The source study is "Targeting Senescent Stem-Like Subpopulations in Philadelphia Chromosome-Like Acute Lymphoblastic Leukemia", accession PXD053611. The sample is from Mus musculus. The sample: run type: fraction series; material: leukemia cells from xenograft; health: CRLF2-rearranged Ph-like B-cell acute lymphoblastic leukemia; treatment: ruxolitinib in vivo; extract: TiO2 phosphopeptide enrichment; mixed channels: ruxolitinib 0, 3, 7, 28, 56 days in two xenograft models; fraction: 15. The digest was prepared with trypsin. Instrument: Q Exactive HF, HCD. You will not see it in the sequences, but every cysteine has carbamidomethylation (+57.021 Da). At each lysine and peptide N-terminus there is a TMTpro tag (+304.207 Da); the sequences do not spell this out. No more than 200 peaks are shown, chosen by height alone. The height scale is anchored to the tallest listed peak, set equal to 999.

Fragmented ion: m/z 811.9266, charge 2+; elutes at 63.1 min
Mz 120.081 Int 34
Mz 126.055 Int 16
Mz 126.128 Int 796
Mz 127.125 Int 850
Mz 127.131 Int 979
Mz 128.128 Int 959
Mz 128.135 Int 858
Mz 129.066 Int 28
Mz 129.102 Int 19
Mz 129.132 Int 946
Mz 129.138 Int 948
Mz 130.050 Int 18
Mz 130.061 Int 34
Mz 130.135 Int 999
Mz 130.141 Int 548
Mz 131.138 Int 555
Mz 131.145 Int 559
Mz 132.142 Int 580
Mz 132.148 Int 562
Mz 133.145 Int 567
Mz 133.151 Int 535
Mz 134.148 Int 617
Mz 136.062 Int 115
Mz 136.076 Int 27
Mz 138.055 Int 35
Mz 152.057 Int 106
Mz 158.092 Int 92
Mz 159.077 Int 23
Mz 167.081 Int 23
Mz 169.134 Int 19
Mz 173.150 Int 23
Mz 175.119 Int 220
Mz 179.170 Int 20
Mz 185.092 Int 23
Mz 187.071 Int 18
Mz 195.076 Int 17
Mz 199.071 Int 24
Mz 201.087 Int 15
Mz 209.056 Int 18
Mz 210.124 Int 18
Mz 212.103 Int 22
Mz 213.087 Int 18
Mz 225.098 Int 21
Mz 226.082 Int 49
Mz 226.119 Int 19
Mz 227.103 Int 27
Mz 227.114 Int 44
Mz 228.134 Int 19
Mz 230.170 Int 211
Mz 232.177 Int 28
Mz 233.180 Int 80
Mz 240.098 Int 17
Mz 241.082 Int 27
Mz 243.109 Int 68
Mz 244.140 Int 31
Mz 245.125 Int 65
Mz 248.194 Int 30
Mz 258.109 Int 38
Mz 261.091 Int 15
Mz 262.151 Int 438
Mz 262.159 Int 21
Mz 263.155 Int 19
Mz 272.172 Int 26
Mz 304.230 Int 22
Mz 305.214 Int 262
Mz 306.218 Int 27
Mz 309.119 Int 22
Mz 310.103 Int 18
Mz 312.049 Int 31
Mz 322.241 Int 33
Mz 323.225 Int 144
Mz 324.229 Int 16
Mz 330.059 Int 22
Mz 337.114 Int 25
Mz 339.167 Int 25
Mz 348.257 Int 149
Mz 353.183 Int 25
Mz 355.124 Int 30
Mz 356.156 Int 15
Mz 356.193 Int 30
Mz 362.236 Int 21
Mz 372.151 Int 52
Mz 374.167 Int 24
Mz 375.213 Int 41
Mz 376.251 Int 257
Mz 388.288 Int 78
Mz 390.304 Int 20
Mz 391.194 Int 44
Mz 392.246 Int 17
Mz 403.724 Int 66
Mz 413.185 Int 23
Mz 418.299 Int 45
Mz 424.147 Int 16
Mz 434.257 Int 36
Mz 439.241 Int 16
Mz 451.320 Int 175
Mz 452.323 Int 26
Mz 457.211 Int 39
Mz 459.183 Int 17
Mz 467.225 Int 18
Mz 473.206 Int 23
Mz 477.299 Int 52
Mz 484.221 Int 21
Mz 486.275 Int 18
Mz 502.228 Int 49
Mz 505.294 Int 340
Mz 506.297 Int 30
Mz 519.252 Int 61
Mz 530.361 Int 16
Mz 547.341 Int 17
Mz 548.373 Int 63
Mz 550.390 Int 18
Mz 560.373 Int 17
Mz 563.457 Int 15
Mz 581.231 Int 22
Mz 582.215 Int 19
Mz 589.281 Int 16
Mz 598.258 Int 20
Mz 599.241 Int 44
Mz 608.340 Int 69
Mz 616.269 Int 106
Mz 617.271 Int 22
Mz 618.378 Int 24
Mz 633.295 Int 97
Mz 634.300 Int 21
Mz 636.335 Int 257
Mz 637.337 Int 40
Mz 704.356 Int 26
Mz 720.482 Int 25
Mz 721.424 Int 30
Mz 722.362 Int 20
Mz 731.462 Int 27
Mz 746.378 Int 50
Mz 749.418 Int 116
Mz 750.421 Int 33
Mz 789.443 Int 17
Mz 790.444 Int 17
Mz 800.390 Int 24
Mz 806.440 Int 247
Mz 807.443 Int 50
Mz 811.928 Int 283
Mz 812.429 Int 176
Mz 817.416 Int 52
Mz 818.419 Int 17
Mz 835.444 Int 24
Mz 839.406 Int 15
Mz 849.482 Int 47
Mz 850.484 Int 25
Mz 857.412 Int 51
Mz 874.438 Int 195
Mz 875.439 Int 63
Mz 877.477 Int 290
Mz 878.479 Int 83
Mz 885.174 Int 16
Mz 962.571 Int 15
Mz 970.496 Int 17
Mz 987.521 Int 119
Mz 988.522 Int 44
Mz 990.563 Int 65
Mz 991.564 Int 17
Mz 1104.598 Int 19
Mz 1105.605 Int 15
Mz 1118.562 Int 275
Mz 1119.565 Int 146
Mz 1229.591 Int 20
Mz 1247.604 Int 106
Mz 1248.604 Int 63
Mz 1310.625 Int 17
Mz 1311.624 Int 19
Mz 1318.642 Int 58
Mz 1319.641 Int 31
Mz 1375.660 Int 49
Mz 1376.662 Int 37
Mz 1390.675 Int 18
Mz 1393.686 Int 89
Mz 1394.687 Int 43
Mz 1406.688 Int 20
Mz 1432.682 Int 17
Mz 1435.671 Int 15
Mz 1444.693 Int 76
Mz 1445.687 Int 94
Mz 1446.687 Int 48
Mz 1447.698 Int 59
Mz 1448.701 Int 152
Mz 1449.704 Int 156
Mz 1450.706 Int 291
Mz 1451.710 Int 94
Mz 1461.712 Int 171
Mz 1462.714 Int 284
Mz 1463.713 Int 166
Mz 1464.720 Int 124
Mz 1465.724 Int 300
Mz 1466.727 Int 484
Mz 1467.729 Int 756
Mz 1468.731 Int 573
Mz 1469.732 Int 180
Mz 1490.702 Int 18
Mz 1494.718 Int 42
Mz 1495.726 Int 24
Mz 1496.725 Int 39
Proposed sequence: AEMLGAINQESR 99%
Share of listed intensity explained: 70%; Cleavages seen: 11 of 11; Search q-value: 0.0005; From protein: Inositol 1,4,5-triphosphate receptor associated 2 (Irag2, Q60664); Taxon: Mus musculus; Precursor neutral mass: 1621.839 Da; Residues whose order the peaks leave open: none
Ions assigned: 126.128 is reporter ion, 127.125 is reporter ion, 127.131 is reporter ion, 128.128 is reporter ion, 128.135 is reporter ion, 129.066 is internal-GA, 129.132 is reporter ion, 129.138 is reporter ion, 130.135 is reporter ion, 130.141 is reporter ion, 131.138 is reporter ion, 131.145 is reporter ion, 132.142 is reporter ion, 132.148 is reporter ion, 133.145 is reporter ion, 133.151 is reporter ion, 134.148 is reporter ion, 158.092 is y1-17, 175.119 is y1, 228.134 is internal-IN, 240.098 is internal-QE-18, 243.109 is internal-NQ, 244.140 is y2-18, 245.125 is y2-17, 258.109 is internal-QE, 261.091 is internal-EM, 262.151 is y2, 263.155 is y2 iso1, 305.214 is whole tag, 306.218 is whole tag iso1, 348.257 is a1, 356.193 is internal-INQ, 372.151 is internal-NQE, 374.167 is y3-17, 376.251 is b1, 391.194 is y3, 459.183 is internal-NQES, 477.299 is a2, 502.228 is y4-17, 505.294 is b2, 506.297 is b2 iso1, 519.252 is y4, 608.340 is a3, 616.269 is y5-17, 617.271 is y5-17 iso1, 633.295 is y5, 634.300 is y5 iso1, 636.335 is b3, 637.337 is b3 iso1, 721.424 is a4, 746.378 is y6, 749.418 is b4, 750.421 is b4 iso1, 800.390 is y7-17, 806.440 is b5, 807.443 is b5 iso1, 811.928 is parent^2+, 812.429 is parent^2+ iso1, 817.416 is y7, 818.419 is y7 iso1, 849.482 is a6, 850.484 is a6 iso1, 857.412 is y8-17, 874.438 is y8, 875.439 is y8 iso1, 877.477 is b6, 878.479 is b6 iso1, 962.571 is a7, 970.496 is y9-17, 987.521 is y9, 988.522 is y9 iso1, 990.563 is b7, 991.564 is b7 iso1, 1104.598 is b8, 1105.605 is b8 iso1, 1118.562 is y10, 1119.565 is y10 iso1, 1229.591 is y11-18, 1247.604 is y11, 1248.604 is y11 iso1